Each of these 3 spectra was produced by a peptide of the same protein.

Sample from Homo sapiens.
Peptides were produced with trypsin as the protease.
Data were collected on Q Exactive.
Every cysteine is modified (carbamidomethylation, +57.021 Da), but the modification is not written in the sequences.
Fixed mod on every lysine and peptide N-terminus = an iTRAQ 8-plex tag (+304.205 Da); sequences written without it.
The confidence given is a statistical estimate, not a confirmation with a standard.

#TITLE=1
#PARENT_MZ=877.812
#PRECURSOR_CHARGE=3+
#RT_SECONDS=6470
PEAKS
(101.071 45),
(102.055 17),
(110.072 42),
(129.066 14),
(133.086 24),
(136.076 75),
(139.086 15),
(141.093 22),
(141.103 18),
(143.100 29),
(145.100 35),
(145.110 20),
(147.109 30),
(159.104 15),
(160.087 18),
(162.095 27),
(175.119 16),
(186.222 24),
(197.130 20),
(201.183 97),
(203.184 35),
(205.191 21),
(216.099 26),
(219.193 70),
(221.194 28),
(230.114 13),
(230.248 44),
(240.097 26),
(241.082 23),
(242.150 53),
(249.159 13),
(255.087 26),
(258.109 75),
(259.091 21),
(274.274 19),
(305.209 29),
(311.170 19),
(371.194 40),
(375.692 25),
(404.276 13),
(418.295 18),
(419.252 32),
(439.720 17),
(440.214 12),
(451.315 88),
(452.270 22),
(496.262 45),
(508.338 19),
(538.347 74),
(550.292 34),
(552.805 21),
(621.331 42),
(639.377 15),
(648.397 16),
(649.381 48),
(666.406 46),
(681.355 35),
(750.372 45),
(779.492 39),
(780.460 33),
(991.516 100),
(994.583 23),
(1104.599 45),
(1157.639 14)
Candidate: NMAEQIIQEIYSQIQSK (0.99)
Annotated peaks:
451.315 → y_1
538.347 → y_2
666.406 → y_3
779.492 → y_4
994.583 → y_6
1157.639 → y_7
419.252 → b_1
550.292 → b_2
621.331 → b_3
750.372 → b_4
991.516 → b_6
1104.599 → b_7
648.397 → y_3-H2O
649.381 → y_3-NH3
371.194 → internal EQI
101.071 → Imm-Q
102.055 → Imm-E
136.076 → Imm-Y
305.209 → whole tag

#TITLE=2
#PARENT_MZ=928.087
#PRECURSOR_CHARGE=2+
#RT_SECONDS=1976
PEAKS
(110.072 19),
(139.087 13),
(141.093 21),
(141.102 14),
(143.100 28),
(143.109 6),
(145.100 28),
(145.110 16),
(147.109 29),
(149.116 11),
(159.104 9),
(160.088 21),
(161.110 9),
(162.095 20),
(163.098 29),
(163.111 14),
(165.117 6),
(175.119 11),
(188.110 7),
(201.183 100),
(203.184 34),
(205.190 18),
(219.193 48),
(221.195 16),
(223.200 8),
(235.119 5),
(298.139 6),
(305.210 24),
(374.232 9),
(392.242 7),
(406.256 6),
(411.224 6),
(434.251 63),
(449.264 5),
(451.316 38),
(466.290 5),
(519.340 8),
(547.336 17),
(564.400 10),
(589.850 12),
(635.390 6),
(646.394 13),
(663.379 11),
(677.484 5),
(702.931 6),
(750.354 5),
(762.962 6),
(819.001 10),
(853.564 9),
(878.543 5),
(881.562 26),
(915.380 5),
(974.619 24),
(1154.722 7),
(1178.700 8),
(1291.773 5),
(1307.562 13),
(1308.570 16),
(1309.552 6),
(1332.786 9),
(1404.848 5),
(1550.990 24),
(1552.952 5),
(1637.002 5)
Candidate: SGKPAELLK (0.99)
Annotated peaks:
451.316 → y_1
564.400 → y_2
677.484 → y_3
974.619 → y_6
392.242 → b_1
449.264 → b_2
881.562 → b_3
1178.700 → b_6
589.850 → b_6++
1291.773 → b_7
646.394 → b_7++
1404.848 → b_8
702.931 → b_8++
853.564 → a_3
305.210 → whole tag

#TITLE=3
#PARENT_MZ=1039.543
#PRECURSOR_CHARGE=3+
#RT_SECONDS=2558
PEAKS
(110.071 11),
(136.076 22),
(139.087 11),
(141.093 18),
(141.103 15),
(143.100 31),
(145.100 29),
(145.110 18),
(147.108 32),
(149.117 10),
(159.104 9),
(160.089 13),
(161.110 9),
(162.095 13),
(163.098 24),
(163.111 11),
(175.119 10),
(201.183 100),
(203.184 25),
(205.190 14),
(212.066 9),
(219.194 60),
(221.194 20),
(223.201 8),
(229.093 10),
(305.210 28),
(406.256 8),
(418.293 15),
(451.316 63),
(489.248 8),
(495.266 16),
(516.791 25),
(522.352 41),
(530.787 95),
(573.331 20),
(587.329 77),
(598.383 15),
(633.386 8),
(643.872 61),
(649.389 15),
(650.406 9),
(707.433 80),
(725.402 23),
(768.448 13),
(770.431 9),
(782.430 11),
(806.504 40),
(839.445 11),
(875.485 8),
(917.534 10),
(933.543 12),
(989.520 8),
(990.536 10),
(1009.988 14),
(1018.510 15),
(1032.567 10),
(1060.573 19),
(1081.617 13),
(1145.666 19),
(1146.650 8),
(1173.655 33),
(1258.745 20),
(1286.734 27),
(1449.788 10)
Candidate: TSRPENAIIYNNNEDFQVGQAK (0.99)
Annotated peaks:
451.316 → y_1
522.352 → y_2
650.406 → y_3
707.433 → y_4
806.504 → y_5
1081.617 → y_7
406.256 → b_1
649.389 → b_3
875.485 → b_5
989.520 → b_6
495.266 → b_6++
1060.573 → b_7
530.787 → b_7++
1173.655 → b_8
587.329 → b_8++
1286.734 → b_9
643.872 → b_9++
1449.788 → b_10
725.402 → b_10++
782.430 → b_11++
839.445 → b_12++
1018.510 → b_15++
633.386 → y_3-NH3
917.534 → y_6-NH3
1009.988 → b_15-NH3++
1032.567 → a_7
1258.745 → a_9
229.093 → internal NN
136.076 → Imm-Y
305.210 → whole tag

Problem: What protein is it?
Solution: Transketolase (TKT, P29401).

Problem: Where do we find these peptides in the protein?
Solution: NMAEQIIQEIYSQIQSK (265-281), TSRPENAIIYNNNEDFQVGQAK (472-493), SGKPAELLK (595-603).

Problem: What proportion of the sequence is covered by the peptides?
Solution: Coverage by residue: 48 of 623 (8%).